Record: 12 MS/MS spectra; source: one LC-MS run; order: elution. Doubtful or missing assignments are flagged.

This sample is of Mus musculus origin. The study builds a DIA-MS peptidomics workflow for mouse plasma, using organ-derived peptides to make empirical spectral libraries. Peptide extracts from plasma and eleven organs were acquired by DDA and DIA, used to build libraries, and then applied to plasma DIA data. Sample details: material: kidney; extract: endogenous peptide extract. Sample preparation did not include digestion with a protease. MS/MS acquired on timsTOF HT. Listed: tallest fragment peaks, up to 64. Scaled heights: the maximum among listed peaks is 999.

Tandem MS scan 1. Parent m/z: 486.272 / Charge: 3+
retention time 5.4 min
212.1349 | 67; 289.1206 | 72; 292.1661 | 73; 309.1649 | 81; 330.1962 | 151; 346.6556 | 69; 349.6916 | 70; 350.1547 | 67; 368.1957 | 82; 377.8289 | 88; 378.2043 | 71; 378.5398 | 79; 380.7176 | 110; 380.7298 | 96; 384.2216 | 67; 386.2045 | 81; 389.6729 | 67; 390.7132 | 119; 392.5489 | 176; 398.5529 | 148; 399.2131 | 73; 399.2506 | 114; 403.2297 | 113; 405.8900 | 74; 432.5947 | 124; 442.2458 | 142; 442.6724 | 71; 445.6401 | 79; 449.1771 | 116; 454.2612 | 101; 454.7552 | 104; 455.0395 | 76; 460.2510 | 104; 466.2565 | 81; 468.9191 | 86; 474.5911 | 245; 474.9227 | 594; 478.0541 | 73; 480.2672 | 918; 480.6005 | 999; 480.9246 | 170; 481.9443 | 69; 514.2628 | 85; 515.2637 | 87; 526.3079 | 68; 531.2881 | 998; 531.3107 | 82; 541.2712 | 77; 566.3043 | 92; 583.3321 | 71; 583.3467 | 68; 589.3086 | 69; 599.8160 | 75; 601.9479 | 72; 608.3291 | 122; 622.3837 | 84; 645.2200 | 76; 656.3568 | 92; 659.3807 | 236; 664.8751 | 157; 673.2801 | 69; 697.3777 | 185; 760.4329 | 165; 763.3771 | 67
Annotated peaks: 480.60 parent-NH3+++, 531.29 y4, 480.27 parent-H2O+++, 659.38 y5, 697.38 b6, 760.43 y6, 664.88 y11++, 330.20 y5++, 608.33 y10++, 390.71 b7-H2O++, 403.23 y3, 380.72 y6++, 454.76 b8-H2O++, 656.36 y11-NH3++, 566.30 b5-NH3, 514.26 y4-NH3, 386.20 y3-NH3, 466.26 y8++, 599.82 y10-NH3++, 405.89 y10+++, 292.17 b5++, 583.33 b5, 526.31 b4
Likeliest peptide: QIRQGNTKQRID, probability 0.99
Modified residues: none
Matched intensity: 55%
Bond coverage: 8 of 11
Neutral mass: 1455.794 Da
Order not fixed by the main ion series: R3-Q4, R10-D12

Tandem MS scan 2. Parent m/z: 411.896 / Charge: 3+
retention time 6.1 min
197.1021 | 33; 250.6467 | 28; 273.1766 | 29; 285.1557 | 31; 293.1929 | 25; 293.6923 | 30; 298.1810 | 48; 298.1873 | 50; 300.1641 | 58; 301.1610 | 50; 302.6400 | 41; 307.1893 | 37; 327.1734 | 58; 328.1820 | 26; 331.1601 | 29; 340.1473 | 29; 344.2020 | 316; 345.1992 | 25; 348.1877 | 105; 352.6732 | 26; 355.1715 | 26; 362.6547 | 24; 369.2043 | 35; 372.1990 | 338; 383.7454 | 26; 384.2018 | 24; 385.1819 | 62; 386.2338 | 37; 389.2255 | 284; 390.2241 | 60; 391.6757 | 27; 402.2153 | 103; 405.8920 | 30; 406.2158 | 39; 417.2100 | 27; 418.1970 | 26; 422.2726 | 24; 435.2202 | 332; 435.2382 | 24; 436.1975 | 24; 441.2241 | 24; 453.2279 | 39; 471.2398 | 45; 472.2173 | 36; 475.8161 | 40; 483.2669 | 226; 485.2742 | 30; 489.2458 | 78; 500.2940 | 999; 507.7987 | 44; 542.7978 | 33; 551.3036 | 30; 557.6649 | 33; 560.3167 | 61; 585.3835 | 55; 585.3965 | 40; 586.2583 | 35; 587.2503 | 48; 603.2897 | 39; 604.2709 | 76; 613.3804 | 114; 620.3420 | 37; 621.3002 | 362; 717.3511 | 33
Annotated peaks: 500.29 b5, 621.30 y5, 372.20 b4, 435.22 y4, 344.20 a4, 483.27 b5-NH3, 613.38 b6, 348.19 y3, 402.22 internal-WSK, 489.25 internal-WSKS, 604.27 y5-NH3, 585.38 a6, 301.16 b3, 298.19 b6-H2O++, 507.80 b9++, 302.64 y5-NH3++, 406.22 parent-NH3+++, 603.29 y5-H2O, 307.19 b6++, 542.80 b10-NH3++, 197.10 b2-NH3, 717.35 y6-NH3, 551.30 b10++, 405.89 parent-H2O+++, 331.16 y3-NH3, 250.65 b5++, 417.21 y4-H2O, 418.20 y4-NH3, 355.17 b4-NH3, 435.24 b8-NH3++, 384.20 internal-WSK-H2O
Likeliest peptide: RGSAKIWSKSN, probability 0.99
Modified residues: none
Matched intensity: 72%
Bond coverage: 8 of 10
Neutral mass: 1232.666 Da
Order not fixed by the main ion series: R1-S3

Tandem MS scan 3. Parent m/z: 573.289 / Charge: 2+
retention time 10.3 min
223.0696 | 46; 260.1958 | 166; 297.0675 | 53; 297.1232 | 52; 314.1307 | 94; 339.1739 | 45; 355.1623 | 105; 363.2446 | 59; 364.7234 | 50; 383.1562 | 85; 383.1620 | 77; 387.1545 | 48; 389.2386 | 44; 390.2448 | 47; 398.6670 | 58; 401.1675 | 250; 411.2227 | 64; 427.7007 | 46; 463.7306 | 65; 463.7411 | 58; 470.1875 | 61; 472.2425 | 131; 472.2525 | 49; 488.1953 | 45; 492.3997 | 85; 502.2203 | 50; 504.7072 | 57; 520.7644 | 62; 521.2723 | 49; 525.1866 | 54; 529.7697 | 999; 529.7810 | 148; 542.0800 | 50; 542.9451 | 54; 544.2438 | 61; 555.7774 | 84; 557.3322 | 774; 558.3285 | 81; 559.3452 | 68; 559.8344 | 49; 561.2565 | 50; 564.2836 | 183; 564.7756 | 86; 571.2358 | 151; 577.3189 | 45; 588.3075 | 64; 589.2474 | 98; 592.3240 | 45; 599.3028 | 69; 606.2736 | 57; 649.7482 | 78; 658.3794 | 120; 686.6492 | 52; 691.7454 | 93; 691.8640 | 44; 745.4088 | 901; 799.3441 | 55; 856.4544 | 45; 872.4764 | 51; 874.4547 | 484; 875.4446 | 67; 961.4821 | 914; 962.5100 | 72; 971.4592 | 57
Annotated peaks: 529.77 y10++, 961.48 y9, 745.41 y7, 557.33 y5, 874.45 y8, 401.17 b4, 564.28 parent-H2O++, 260.20 y2, 571.24 b6-H2O, 472.24 y9-H2O++, 658.38 y6, 589.25 b6, 564.78 parent-NH3++, 383.16 b4-H2O, 411.22 internal-PAEL, 520.76 y10-H2O++, 470.19 b5-H2O, 488.20 b5, 856.45 y8-H2O, 389.24 y3
Likeliest peptide: SPSESTPAELK, probability 0.99
Modified residues: none
Matched intensity: 67%
Bond coverage: 8 of 10
Neutral mass: 1144.563 Da
Order not fixed by the main ion series: P7-A8, L10-K11

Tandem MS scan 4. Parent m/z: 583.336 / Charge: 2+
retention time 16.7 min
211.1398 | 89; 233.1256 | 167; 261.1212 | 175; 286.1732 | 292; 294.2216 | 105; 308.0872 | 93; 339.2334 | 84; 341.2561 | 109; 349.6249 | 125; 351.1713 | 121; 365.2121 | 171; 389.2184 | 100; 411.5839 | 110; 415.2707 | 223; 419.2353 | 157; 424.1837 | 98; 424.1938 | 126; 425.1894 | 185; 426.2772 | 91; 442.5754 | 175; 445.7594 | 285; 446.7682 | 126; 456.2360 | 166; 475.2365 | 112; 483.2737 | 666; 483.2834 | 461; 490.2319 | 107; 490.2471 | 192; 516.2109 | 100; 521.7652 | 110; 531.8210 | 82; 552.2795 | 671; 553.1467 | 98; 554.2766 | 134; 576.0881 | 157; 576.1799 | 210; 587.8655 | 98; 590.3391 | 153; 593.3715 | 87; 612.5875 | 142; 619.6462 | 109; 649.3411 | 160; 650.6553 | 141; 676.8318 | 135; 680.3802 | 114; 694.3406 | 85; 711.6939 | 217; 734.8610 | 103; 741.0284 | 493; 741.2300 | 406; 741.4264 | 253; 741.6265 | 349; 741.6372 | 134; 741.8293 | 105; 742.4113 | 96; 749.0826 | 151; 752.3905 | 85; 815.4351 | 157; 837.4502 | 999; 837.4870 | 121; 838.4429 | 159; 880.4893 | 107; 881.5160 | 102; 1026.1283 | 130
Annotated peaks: 837.45 y7, 552.28 internal-KPYY, 483.27 y8++, 286.17 y3, 419.24 y7++, 880.49 b7, 389.22 internal-KPY, 424.18 internal-PYY, 426.28 b4, 752.39 b6
Likeliest peptide: SIKPYYKPLG, probability 0.95
Modified residues: none
Matched intensity: 28%
Bond coverage: 5 of 9
Neutral mass: 1164.657 Da
Order not fixed by the main ion series: S1-I2, P8-G10

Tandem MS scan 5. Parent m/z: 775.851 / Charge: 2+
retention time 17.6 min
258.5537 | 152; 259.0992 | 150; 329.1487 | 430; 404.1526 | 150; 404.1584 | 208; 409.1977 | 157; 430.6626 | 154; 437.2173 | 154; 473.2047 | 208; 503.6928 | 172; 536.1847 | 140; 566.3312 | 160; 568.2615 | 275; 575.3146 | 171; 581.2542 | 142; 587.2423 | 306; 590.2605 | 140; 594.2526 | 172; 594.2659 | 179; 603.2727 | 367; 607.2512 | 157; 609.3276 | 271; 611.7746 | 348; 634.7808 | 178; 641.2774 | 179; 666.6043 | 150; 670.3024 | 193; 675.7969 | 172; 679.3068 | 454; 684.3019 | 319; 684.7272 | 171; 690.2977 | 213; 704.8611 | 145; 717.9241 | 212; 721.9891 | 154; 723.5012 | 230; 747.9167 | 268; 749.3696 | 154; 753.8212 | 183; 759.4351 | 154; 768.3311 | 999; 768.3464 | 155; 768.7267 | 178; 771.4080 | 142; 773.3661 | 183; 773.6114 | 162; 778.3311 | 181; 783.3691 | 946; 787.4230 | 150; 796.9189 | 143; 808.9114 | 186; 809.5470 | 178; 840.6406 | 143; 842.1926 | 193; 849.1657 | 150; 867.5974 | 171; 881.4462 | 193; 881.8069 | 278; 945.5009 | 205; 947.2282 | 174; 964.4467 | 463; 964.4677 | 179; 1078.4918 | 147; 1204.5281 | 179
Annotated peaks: 768.33 b7, 783.37 y7, 964.45 b9, 329.15 y2, 603.27 b12-NH3++, 611.77 b12++, 684.30 b13-H2O++, 587.24 y5, 568.26 b11++, 473.20 y4, 1204.53 b12-H2O, 1078.49 b10
Likeliest peptide: TASEHNQPVNGSYF, probability 0.90
Modified residues: none
Matched intensity: 35%
Bond coverage: 5 of 13
Neutral mass: 1549.687 Da
Order not fixed by the main ion series: T1-Q7, P8-V9, Y13-F14

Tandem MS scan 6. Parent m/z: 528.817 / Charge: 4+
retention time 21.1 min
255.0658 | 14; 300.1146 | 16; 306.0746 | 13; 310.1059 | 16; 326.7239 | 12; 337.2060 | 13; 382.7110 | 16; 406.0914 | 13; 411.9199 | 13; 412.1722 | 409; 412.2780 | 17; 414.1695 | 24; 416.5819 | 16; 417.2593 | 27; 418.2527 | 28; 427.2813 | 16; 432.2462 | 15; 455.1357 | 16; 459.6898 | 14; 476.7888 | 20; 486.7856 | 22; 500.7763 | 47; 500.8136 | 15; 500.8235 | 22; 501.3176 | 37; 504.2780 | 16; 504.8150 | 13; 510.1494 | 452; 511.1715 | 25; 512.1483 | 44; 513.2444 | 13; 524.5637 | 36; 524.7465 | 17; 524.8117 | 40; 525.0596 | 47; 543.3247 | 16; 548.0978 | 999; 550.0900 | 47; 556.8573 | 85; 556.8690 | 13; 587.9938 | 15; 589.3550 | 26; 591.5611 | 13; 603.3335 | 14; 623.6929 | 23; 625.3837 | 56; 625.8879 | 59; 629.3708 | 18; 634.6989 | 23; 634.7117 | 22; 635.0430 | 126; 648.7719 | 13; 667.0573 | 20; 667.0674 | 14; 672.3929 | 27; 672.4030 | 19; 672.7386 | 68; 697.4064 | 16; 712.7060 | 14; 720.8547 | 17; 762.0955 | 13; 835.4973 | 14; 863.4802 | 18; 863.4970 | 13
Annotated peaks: 556.86 y8++, 625.89 y9++ isotope, 625.38 y9++, 500.78 b8++, 525.06 parent-NH3++++ 2nd isotope, 524.81 parent-NH3++++ isotope, 524.56 parent-NH3++++, 417.26 y9+++, 634.71 y14+++, 672.40 y15+++, 427.28 y3-NH3, 382.71 b6++, 432.25 b7++, 835.50 a7, 863.50 b7
Likeliest peptide: PLHRYPVHLWQKLRLR, probability 0.90
Modified residues: none
Matched intensity: 15%
Bond coverage: 5 of 15
Neutral mass: 2111.239 Da
Order not fixed by the main ion series: H3-P6, L9-R16

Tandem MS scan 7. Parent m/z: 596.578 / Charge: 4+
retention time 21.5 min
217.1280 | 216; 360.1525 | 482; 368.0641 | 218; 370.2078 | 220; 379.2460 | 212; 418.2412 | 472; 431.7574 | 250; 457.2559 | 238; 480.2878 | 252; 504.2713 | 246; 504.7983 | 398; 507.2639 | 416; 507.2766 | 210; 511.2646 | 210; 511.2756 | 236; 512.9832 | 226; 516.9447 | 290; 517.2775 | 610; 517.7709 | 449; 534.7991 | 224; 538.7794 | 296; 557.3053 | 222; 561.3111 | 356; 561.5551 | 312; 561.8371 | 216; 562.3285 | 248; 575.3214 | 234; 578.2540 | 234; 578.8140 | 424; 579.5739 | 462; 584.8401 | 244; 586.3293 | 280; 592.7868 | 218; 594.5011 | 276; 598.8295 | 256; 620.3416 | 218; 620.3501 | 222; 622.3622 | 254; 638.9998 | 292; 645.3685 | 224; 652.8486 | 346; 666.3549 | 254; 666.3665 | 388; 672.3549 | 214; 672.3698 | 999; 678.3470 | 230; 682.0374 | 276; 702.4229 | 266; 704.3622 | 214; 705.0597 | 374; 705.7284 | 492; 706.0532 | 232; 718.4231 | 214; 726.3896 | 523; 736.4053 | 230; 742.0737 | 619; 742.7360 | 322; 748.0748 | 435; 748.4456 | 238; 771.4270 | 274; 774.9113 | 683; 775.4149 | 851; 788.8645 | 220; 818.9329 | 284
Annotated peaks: 775.41 y13++ isotope, 774.91 y13++, 726.39 y12++, 360.15 internal-PFD, 418.24 b8++, 578.81 y20++++, 507.26 b5, 705.06 y18+++, 652.85 y11++, 516.94 y13+++, 586.33 y10-H2O++, 771.43 y20+++, 480.29 y4, 562.33 y5-NH3, 748.45 b7, 620.35 b6, 370.21 b4, 718.42 y6-NH3, 379.25 internal-HLK
Likeliest peptide: AAQVHLKSPFDPDNKRVKGIY, probability 0.99
Modified residues: none
Matched intensity: 34%
Bond coverage: 10 of 20
Neutral mass: 2382.283 Da
Order not fixed by the main ion series: A2-Q3, D11-V17, K18-Y21

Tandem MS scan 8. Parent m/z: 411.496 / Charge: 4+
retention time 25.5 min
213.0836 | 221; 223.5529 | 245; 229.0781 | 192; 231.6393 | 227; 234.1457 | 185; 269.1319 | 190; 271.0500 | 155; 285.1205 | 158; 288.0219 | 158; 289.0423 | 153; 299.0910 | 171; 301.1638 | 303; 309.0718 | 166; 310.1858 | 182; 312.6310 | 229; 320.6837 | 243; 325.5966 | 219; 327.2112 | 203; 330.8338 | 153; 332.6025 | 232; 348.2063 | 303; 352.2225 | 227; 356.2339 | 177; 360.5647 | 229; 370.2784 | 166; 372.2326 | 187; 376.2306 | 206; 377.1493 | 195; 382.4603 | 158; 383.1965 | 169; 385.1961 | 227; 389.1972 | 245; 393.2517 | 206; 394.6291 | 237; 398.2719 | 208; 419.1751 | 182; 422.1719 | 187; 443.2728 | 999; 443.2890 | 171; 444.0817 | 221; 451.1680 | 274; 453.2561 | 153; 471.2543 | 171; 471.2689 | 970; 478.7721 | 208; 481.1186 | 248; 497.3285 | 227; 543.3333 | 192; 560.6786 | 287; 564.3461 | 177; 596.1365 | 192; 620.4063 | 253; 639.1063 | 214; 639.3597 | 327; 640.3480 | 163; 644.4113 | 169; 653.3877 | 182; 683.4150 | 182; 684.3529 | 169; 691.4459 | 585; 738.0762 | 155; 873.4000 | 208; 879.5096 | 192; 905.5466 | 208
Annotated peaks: 443.27 a5, 471.27 b5, 691.45 y6, 639.36 b7, 301.16 internal-RGS, 620.41 y5, 905.55 y8, 393.25 y3, 327.21 b3, 310.19 b3-NH3, 453.26 b5-H2O
Likeliest peptide: AVRGSPAVDVAVKVFK, probability 0.90
Modified residues: none
Matched intensity: 29%
Bond coverage: 7 of 15
Neutral mass: 1641.955 Da
Order not fixed by the main ion series: A1-R3, G4-S5, P6-A7, D9-V10, V12-K13, V14-K16

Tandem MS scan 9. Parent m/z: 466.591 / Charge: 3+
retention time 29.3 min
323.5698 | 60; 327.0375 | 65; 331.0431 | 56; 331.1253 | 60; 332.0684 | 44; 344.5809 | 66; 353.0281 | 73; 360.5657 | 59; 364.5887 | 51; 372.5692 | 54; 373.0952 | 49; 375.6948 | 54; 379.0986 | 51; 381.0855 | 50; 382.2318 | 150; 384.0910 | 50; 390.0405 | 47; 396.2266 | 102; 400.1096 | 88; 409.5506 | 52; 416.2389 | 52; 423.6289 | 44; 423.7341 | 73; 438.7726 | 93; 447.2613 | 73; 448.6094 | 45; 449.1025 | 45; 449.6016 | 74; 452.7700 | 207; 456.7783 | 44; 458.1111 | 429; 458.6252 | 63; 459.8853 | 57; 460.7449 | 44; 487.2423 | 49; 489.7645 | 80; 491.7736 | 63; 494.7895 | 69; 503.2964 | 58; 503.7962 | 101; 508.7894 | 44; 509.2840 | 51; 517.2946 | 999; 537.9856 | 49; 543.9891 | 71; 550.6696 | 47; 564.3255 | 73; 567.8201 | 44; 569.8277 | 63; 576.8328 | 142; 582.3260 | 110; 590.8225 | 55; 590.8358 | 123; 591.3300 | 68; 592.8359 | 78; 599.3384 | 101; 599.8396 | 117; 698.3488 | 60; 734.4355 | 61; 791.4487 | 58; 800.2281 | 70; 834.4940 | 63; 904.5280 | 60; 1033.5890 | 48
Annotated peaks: 517.29 b11++, 452.77 b10++, 396.23 b9++, 564.33 b6, 734.44 b8, 904.53 b10, 791.45 b9, 590.82 b12++, 1033.59 b11, 508.79 b11-NH3++
Likeliest peptide: AGGHKLGLGLEFQA, probability 0.90
Modified residues: none
Matched intensity: 30%
Bond coverage: 6 of 13
Neutral mass: 1396.751 Da
Order not fixed by the main ion series: A1-L6, G7-L8, Q13-A14

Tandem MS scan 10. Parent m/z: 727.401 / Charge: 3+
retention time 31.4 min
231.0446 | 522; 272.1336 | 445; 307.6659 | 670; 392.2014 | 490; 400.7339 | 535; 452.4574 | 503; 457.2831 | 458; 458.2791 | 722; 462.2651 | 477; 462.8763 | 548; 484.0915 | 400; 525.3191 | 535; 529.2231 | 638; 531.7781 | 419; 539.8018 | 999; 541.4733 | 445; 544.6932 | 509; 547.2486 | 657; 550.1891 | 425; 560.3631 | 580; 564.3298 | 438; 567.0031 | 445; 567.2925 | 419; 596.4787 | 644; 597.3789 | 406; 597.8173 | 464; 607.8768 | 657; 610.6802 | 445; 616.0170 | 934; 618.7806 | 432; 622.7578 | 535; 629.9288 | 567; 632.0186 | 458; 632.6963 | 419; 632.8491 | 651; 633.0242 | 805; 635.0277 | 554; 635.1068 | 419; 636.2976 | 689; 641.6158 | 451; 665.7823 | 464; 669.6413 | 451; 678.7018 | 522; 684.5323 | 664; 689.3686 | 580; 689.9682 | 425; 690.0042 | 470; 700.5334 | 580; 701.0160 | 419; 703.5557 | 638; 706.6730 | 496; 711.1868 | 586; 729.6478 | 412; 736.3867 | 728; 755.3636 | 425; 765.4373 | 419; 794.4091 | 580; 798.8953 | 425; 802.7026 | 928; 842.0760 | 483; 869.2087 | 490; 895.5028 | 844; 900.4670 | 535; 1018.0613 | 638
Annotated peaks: 539.80 b9++, 895.50 b15++, 307.67 b5++, 462.27 b8-H2O++, 272.13 b2
Likeliest peptide: RDVKDTILHDNLKQLMLQ, probability 0.40 or something unlisted, probability 0.60
Neutral mass: 2179.181 Da

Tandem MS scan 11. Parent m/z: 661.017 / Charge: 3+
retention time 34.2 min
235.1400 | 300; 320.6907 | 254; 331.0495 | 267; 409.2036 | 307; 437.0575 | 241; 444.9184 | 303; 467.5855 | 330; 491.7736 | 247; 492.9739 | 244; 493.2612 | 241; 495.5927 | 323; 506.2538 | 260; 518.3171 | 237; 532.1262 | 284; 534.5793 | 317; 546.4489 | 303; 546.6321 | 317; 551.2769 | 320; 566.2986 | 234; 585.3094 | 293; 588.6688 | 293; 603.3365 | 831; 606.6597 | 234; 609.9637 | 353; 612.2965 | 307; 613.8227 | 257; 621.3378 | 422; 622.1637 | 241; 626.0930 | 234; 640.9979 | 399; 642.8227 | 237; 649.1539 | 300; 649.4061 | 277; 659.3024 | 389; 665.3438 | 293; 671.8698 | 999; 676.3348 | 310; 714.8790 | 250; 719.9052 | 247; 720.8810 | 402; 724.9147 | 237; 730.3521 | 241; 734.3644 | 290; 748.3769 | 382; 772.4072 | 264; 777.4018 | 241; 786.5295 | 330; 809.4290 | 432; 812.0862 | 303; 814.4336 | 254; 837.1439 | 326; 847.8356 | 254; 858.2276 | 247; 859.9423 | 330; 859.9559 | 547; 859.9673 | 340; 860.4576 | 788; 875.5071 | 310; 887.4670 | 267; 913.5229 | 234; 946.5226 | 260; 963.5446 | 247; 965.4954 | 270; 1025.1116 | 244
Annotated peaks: 671.87 y11++, 603.34 y10++, 860.46 y14++ isotope, 859.96 y14++, 809.43 y13++, 235.14 a2, 606.66 y15+++
Likeliest peptide: YVTQFHPPHIEIQMLK, probability 0.90
Modified residues: none
Matched intensity: 20%
Bond coverage: 5 of 15
Neutral mass: 1980.029 Da
Order not fixed by the main ion series: Q4-F5, P7-K16

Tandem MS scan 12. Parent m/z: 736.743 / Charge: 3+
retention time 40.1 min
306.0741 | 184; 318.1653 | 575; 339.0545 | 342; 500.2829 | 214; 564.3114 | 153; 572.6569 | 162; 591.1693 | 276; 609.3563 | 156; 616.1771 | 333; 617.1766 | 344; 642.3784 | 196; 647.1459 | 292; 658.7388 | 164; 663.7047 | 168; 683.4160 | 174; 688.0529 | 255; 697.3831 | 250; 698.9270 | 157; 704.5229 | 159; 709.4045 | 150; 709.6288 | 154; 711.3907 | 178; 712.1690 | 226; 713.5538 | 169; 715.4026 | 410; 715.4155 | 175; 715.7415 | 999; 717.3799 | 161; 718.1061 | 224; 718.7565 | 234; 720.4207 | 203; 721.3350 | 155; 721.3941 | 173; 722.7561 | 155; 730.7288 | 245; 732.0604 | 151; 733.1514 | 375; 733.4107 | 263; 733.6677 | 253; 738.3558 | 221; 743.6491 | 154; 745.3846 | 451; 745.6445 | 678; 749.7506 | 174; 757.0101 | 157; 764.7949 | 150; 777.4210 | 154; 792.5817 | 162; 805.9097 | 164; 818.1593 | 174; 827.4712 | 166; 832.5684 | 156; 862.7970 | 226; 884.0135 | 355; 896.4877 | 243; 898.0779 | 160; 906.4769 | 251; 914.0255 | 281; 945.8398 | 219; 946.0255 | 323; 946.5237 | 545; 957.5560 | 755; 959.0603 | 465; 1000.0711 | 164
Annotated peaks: 715.74 parent-CH4SO+++ isotope, 957.56 y16++, 318.17 y3, 946.52 b15++ isotope, 715.40 parent-CH4SO+++, 884.01 y15++, 946.03 b15++, 730.73 parent-H2O+++, 896.49 b14++, 500.28 y9++, 642.38 y11++, 827.47 y14++, 698.93 y12++
Likeliest peptide: FM(ox)FLEQLRKHFGIKVPTT, probability 0.90
Modified residues: oxidation on M2
Matched intensity: 31%
Bond coverage: 8 of 17
Neutral mass: 2207.207 Da
Order not fixed by the main ion series: F1-M2, E5-Q6, R8-K9, H10-K14, P16-T18